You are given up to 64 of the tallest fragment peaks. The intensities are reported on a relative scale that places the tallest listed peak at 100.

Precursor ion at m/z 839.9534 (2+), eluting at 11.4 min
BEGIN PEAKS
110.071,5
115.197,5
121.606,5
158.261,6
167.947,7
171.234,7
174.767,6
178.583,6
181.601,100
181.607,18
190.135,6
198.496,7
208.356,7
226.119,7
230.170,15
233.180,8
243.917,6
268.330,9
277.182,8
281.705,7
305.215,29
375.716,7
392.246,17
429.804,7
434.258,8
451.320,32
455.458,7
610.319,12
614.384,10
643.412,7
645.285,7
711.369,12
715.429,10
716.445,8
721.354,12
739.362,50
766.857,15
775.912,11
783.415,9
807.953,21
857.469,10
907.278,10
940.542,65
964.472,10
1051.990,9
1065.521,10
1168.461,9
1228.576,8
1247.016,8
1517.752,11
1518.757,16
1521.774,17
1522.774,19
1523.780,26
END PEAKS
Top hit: [+304.2071]-SMSEPQTYK[+304.2071] (99%)
Mods: a TMTpro tag on the N-terminus and a TMTpro tag on K9 | Chemical formula: C61[13C]14H121N13[15N]4O23S | Error: +1.8 ppm | Explained intensity: 36% | Taxon: Mus musculus | Order not fixed by the main ion series: M2-S3, P5-Q6
Peaks accounted for:
BEGIN PEAKS
110.071,5 ?
115.197,5 ?
121.606,5 ?
158.261,6 ?
167.947,7 ?
171.234,7 ?
174.767,6 ?
178.583,6 ?
181.601,100 ?
181.607,18 ?
190.135,6 ?
198.496,7 ?
208.356,7 ?
226.119,7 ?
230.170,15 ?
233.180,8 ?
243.917,6 ?
268.330,9 ?
277.182,8 ?
281.705,7 ?
305.215,29 whole tag
375.716,7 ?
392.246,17 b1
429.804,7 ?
434.258,8 ?
451.320,32 y1
455.458,7 ?
610.319,12 b3
614.384,10 y2
643.412,7 ?
645.285,7 ?
711.369,12 a4
715.429,10 y3
716.445,8 ?
721.354,12 b4-H2O
739.362,50 b4
766.857,15 ?
775.912,11 ?
783.415,9 ?
807.953,21 ?
857.469,10 ?
907.278,10 ?
940.542,65 y5
964.472,10 b6
1051.990,9 ?
1065.521,10 b7
1168.461,9 ?
1228.576,8 b8
1247.016,8 ?
1517.752,11 ?
1518.757,16 ?
1521.774,17 ?
1522.774,19 ?
1523.780,26 ?
END PEAKS

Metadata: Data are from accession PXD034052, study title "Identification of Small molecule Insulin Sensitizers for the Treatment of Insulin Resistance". Organism(s): Mus musculus. The sample: multiplex: pooled TMTpro-16plex channels of mixed experimental conditions. Proteolysis: trypsin. Mass spectrometer Orbitrap Eclipse, fragmentation HCD.